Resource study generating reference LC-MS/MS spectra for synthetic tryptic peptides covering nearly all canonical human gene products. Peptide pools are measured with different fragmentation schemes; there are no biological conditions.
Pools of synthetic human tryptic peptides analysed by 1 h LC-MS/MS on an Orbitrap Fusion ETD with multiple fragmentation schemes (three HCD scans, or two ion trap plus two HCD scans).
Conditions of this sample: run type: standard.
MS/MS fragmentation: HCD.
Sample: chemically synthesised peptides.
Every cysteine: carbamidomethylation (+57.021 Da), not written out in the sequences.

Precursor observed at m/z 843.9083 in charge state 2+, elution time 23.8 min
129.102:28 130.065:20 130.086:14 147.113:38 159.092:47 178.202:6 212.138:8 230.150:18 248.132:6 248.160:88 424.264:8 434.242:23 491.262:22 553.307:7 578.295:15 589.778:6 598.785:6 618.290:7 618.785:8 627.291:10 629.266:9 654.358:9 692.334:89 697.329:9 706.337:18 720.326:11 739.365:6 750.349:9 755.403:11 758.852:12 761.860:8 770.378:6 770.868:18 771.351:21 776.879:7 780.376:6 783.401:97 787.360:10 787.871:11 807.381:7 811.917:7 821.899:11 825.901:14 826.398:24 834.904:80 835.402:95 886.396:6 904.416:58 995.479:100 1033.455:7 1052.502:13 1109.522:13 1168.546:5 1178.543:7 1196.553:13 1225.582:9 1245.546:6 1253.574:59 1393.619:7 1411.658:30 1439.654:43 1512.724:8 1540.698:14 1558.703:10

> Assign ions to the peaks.
y1-18 129.102 | y1-17 130.086 | y1 147.113 | imm. W 159.092 | y2-18 230.150 | y2 248.160 | b4 424.264 | y3 434.242 | y4 491.262 | b5 553.307 | y5 578.295 | b12-18^2 589.778 | b12^2 598.785 | y6-17 618.290 | b13-17^2 618.785 | b13^2 627.291 | b6 654.358 | y7 692.334 | b14^2 720.326 | y14-17^2 750.349 | a7 755.403 | y14^2 758.852 | b15-18^2 761.860 | b7 783.401 | y15^2 787.360 | p-18^2 834.904 | p-17^2 835.402 | y9-18 886.396 | y9 904.416 | b9 995.479 | y10 1033.455 | b10 1052.502 | b11 1109.522 | b12-18 1178.543 | b12 1196.553 | a13 1225.582 | y12-18 1245.546 | b13 1253.574 | a14 1411.658 | b14 1439.654 | b15 1540.698

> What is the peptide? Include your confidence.
1) LGPRETEPDGGSGWTK | 0.99